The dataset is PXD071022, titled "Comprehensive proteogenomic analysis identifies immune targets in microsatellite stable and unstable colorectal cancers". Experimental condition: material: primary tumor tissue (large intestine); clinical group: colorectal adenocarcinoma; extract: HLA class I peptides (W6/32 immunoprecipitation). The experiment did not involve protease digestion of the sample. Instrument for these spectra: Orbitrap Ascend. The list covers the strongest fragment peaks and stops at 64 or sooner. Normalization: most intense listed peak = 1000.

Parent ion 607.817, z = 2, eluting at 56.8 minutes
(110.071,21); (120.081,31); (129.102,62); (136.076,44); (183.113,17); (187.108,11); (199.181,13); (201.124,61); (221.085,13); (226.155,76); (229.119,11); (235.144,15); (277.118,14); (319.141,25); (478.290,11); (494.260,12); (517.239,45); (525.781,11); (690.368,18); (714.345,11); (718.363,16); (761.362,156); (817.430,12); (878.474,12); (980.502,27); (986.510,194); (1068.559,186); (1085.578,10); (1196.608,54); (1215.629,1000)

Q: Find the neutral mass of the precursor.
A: Multiplying (m/z − 1.00728) by 2 gives a neutral mass of 1213.619 Da.

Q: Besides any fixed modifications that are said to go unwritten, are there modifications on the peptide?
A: Nope.

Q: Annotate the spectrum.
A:
986.510 → y8
1068.559 → y9-NH3
761.362 → y6
201.124 → a2
517.239 → y4
136.076 → immonium Y
120.081 → immonium F
319.141 → y2
110.071 → immonium H
878.474 → b8-H2O
229.119 → b2
1085.578 → y9

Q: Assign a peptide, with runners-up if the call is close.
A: EVPKPFPTHY
Estimated confidence: 99%
Close rivals: n/a